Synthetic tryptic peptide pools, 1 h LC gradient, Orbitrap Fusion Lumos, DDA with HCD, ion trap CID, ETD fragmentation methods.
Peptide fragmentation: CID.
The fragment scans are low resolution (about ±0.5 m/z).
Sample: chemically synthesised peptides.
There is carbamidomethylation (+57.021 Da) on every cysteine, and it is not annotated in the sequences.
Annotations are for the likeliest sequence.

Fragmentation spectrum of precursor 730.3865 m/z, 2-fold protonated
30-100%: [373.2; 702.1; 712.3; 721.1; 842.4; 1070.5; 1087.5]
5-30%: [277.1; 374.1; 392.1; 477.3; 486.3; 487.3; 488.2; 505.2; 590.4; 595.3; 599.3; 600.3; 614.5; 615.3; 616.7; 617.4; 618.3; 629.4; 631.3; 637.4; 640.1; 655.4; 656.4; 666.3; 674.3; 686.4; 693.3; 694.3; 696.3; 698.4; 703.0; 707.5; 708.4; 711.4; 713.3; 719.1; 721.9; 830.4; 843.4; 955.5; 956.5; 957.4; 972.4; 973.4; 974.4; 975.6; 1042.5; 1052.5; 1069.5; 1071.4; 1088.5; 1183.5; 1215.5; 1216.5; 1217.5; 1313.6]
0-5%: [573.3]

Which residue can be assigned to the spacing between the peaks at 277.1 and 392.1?
Subtraction gives 115.0, which matches the residue mass of aspartate (D) (115.0).

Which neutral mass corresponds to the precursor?
Applying (m/z − 1.00728) × 2 yields 1458.758 Da.

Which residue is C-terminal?
Lysine (K).

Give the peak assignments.
373.2  y3 +PEK
486.3  y4 +I
615.3  y5 +E
842.4  y7 +LN
955.5  y8 +L
1183.5  y10 +DL
277.1  b2 +FE
392.1  b3 +D
505.2  b4 +L
618.3  b5 +L
974.4  b8 +LNE
1087.5  b9 +I
1313.6  b11 +PE
712.3  y6-NH3
957.4  b8-NH3
1069.5  b9-H2O
1070.5  b9-NH3
477.3  a4
590.4  a5
721.1  precursor-H2O^2+
843.4  y7 13C
975.6  b8 13C
1071.4  b9-NH3 13C
1088.5  b9 13C

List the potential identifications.
FEDLLLNEIPEK
ID confidence: very high

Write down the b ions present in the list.
b2, b3, b4, b5, b8, b9 and b11.

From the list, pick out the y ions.
y3, y4, y5, y7, y8 and y10.

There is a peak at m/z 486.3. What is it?
You are looking at y4 at m/z 486.3, which corresponds to the last 4 residues (IPEK), charge 1+.